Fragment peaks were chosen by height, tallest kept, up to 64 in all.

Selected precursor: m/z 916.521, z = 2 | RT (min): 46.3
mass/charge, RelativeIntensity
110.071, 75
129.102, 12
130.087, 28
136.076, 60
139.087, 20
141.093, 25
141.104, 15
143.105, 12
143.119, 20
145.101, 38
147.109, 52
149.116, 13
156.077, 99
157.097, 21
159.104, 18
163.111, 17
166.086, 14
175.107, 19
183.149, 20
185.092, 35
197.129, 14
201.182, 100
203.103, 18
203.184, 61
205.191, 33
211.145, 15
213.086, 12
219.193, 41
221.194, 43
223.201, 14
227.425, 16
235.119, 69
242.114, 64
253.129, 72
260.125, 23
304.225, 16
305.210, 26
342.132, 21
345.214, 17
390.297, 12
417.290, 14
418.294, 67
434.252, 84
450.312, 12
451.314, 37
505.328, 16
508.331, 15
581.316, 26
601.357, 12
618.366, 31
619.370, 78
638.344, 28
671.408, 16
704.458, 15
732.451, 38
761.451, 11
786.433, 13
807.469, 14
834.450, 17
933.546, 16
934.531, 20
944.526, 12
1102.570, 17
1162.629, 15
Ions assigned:
* 434.252 = b1
* 136.076 = immonium Y
* 451.314 = y1
* 638.344 = b3
* 581.316 = b2
* 305.210 = tag ion
* 834.450 = b5
* 671.408 = y3
* 933.546 = b6
* 508.331 = y2
* 786.433 = y4
Peptide: (itraq8)-EFGPVVIDYGK(itraq8), probability 0.99
Formula: C72[13C]14H134N18[15N]2O23
Monoisotopic mass: 1831.0341 Da
Cleavages seen: 9 of 10
Probable co-eluting peptide: (itraq8)-ISNIPDEYFK(itraq8), 2+, precursor 917.51. Ions: b2 505.328, b3 619.370, b4 732.451, b6 944.526, y6 1102.570

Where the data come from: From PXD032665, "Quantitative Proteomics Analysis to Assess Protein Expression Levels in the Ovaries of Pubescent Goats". The material is from Capra hircus. Enzyme: trypsin. Acquisition was done on Q Exactive HF.